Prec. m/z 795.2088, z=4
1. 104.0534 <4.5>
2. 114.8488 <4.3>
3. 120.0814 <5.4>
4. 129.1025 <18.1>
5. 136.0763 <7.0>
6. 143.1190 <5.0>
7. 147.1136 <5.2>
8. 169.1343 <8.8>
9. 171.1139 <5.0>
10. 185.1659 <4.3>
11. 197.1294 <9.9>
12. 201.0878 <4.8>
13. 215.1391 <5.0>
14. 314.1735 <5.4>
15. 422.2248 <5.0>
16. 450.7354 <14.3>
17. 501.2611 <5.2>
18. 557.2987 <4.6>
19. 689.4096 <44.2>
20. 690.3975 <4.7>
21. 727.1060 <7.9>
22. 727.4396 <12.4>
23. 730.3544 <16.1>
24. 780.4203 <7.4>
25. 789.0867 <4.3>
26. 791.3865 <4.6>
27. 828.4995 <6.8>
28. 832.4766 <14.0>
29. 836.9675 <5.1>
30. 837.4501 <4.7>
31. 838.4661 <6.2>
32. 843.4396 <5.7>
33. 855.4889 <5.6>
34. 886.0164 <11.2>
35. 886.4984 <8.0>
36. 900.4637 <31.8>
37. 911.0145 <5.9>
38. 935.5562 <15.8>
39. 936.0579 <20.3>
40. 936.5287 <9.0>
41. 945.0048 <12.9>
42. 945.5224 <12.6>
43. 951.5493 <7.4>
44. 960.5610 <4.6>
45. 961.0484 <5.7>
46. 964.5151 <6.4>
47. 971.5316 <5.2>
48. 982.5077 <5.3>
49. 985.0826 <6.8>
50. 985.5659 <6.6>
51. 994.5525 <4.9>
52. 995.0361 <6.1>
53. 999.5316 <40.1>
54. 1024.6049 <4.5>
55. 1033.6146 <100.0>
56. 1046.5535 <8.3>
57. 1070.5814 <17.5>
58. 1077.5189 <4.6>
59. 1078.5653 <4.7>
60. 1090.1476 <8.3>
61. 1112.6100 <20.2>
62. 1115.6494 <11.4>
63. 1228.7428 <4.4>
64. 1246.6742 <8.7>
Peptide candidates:
  KMNELNIGVLPVVDGEKLIGLITEKDIVK - tentative
  KMNELNIGVIPVVDGEKLIGLLTEKDIVK - tentative
These differ only by I and L, which have the same mass.
Measured neutral mass: 3176.806 Da
Marked peaks, assuming the first: {"104.0534": "imm M", "129.1025": "y(1)-H2O", "143.1190": "internal IG-CO", "147.1136": "y(1)", "169.1343": "internal PV-CO", "171.1139": "internal IG", "197.1294": "internal PV", "215.1391": "internal IT", "314.1735": "internal VVD", "422.2248": "b(7)++", "450.7354": "b(8)++", "689.4096": "y(19)+++", "727.1060": "y(20)+++", "727.4396": "y(20)+++ isotope", "730.3544": "b(6)", "828.4995": "y(15)++", "832.4766": "y(7)", "843.4396": "b(7)", "886.0164": "y(16)++", "900.4637": "b(8)", "935.5562": "y(17)++", "936.0579": "y(17)++ isotope", "971.5316": "a(9)", "982.5077": "b(9)-NH3", "985.0826": "y(18)++", "999.5316": "b(9)", "1024.6049": "y(19)-H2O++", "1033.6146": "y(19)++", "1090.1476": "y(20)++", "1112.6100": "b(10)", "1115.6494": "y(10)", "1228.7428": "y(11)"}

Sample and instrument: Organisms in this study: Nitratidesulfovibrio vulgaris str. Hildenborough and Methanococcus maripaludis S2. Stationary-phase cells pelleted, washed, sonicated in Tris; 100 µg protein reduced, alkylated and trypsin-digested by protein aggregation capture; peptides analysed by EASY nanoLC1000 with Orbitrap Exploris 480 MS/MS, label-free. Protease used: trypsin. Recorded with HCD fragmentation (instrument: Orbitrap Exploris 480).